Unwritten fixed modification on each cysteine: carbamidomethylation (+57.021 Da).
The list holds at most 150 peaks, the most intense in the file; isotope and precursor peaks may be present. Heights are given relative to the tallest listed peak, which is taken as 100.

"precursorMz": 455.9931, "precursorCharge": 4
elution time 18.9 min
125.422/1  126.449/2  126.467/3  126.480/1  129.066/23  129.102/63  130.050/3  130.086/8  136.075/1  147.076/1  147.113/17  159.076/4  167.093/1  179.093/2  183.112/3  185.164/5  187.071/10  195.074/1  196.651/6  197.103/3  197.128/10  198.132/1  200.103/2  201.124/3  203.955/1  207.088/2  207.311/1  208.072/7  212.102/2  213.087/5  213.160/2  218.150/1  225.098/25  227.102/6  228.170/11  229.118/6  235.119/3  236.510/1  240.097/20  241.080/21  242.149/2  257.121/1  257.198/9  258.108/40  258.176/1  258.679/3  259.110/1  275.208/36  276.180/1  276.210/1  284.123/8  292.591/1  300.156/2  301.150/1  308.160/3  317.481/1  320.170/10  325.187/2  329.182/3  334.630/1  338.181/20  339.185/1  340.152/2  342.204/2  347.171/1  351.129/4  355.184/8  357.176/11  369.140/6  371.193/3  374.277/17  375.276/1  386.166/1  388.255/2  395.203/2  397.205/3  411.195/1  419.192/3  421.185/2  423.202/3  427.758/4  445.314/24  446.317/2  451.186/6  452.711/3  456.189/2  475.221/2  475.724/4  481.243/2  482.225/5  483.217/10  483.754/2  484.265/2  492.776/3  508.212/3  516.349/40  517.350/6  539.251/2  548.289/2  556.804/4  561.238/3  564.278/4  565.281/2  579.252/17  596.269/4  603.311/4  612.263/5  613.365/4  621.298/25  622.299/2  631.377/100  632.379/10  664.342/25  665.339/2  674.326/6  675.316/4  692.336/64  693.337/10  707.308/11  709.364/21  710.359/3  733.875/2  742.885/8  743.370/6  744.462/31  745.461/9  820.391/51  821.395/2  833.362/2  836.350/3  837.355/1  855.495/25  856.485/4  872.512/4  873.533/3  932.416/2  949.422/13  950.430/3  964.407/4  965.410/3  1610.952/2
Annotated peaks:
147.113	y1+ +K
275.208	y2+ +K
374.277	y3+ +V
445.314	y4+ +A
516.349	y5+ +A
258.679	y5++
631.377	y6+ +D
744.462	y7+ +I
872.512	y8+ +Q
201.124	b2+ +LS
338.181	b3+ +H
564.278	b5+ +PE
621.298	b6+ +G
692.336	b7+ +A
820.391	b8+ +Q
475.221	b9++ +E
539.251	b10++ +Q
129.102	y1-H2O+
130.086	y1-NH3+
257.198	y2-H2O+
613.365	y6-H2O+
855.495	y8-NH3+
427.758	y8-H2O++
492.776	y9-NH3++
556.804	y10-NH3++
733.875	y14-NH3++
183.112	b2-H2O+
320.170	b3-H2O+
674.326	b7-H2O+
932.416	b9-NH3+
664.342	a7+
129.066	int. GA
159.076	int. EG-CO
187.071	int. EG
197.103	int. SH-CO
200.103	int. AQ
207.088	int. SH-H2O
225.098	int. SH
227.102	int. PE
228.170	int. VK
229.118	int. ID
235.119	int. HP
240.097	int. QE-H2O
242.149	int. QI
258.108	int. QE
284.123	int. PEG
300.156	int. IDA
357.176	int. QID
371.193	int. EQI
386.166	int. QEQ
421.185	int. HPEG
483.217	int. PEGAQ
612.263	int. PEGAQE
259.110	int. QE 13C
276.210	y2+ 13C
339.185	b3+ 13C
375.276	y3+ 13C
446.317	y4+ 13C
517.350	y5+ 13C
565.281	b5+ 13C
622.299	b6+ 13C
632.379	y6+ 13C
693.337	b7+ 13C
745.461	y7+ 13C
821.395	b8+ 13C
Suggested sequence: LSHPEGAQEQIDAAVKK (very high, 99%)
Modifications: none
Calculated mass: 1819.9428 Da
Mass error: +0.3 ppm
Explained intensity: 75%
Residues the ladder does not order: L1-S2, P4-E5

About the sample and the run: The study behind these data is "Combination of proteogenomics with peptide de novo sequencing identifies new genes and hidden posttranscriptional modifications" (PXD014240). Derived from Sordaria macrospora. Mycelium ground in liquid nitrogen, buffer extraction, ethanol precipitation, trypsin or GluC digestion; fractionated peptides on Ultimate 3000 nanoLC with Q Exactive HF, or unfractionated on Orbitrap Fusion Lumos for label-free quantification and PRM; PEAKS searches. Conditions of this sample: strain: R19027 (wild type); genotype: wild type; genome: PRJNA391581; material: mycelium; time: 7 days; medium: BMM liquid medium; method: trypsin digestion, pH 8. Digestion protease: trypsin.